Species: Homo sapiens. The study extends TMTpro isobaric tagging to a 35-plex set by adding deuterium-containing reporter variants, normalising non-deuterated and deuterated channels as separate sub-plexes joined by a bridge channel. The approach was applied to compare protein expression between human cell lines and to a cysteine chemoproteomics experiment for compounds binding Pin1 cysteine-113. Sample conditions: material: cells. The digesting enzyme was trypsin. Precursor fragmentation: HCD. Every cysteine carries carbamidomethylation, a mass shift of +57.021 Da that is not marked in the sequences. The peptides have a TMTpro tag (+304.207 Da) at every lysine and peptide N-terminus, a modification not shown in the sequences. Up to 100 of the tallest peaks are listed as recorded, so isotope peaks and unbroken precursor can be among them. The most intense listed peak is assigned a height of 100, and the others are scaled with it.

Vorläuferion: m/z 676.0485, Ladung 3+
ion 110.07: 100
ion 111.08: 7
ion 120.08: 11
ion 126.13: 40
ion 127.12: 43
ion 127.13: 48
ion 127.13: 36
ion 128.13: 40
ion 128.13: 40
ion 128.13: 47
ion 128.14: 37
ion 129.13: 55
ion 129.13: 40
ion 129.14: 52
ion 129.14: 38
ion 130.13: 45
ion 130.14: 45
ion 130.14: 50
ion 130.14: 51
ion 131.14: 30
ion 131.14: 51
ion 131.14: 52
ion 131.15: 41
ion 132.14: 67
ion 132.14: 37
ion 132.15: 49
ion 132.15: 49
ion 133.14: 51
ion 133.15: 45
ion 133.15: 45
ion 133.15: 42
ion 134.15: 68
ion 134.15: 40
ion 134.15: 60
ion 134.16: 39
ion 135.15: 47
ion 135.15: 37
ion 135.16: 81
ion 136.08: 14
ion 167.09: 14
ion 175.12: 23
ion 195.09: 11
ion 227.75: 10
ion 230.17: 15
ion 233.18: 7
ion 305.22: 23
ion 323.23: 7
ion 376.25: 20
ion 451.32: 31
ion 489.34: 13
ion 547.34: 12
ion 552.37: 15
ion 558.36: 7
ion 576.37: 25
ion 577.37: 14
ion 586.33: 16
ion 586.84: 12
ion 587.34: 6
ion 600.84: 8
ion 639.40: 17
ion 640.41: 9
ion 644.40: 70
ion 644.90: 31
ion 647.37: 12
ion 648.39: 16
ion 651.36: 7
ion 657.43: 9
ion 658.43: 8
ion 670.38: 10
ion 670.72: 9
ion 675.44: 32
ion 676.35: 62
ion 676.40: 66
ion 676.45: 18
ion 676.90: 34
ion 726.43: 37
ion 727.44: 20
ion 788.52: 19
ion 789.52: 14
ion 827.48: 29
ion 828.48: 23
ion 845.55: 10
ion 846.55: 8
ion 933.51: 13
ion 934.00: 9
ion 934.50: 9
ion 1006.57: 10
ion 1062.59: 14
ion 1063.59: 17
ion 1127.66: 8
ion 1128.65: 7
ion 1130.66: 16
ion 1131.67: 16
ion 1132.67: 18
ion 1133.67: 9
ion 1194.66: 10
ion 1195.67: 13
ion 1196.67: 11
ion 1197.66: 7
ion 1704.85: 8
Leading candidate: ALSVLGCGHTSSTK
Probability correct: 99%
Modified residues: only the fixed ones
Calculated monoisotopic mass: 2025.1174 Da
Explained intensity: 76%
Protein match: E3 ubiquitin-protein ligase UBR4 (UBR4, Q5T4S7)
Protein positions: 3858-3871
Species: Homo sapiens
Precursor neutral mass: 2025.124 Da
Explained peaks: 110.07 is imm(H) | 111.08 is imm(H)+i | 126.13 is reporter ion | 127.12 is reporter ion | 127.13 is reporter ion | 127.13 is reporter ion | 128.13 is reporter ion | 128.13 is reporter ion | 128.13 is reporter ion | 128.14 is reporter ion | 129.13 is reporter ion | 129.13 is reporter ion | 129.14 is reporter ion | 129.14 is reporter ion | 130.13 is reporter ion | 130.14 is reporter ion | 130.14 is reporter ion | 130.14 is reporter ion | 131.14 is reporter ion | 131.14 is reporter ion | 131.14 is reporter ion | 131.15 is reporter ion | 132.14 is reporter ion | 132.14 is reporter ion | 132.15 is reporter ion | 132.15 is reporter ion | 133.14 is reporter ion | 133.15 is reporter ion | 133.15 is reporter ion | 133.15 is reporter ion | 134.15 is reporter ion | 134.15 is reporter ion | 134.15 is reporter ion | 134.16 is reporter ion | 135.15 is reporter ion | 135.15 is reporter ion | 135.16 is reporter ion | 305.22 is intact tag | 376.25 is b1 | 451.32 is y1 | 489.34 is b2 | 552.37 is y2 | 558.36 is b3-H2O | 576.37 is b3 | 577.37 is b3+i | 639.40 is y3 | 640.41 is y3+i | 657.43 is b4-H2O | 670.38 is p-NH3(3+) | 670.72 is p-NH3(3+)+i | 726.43 is y4 | 727.44 is y4+i | 788.52 is b5 | 789.52 is b5+i | 827.48 is y5 | 828.48 is y5+i | 845.55 is b6 | 846.55 is b6+i | 1062.59 is b8 | 1063.59 is b8+i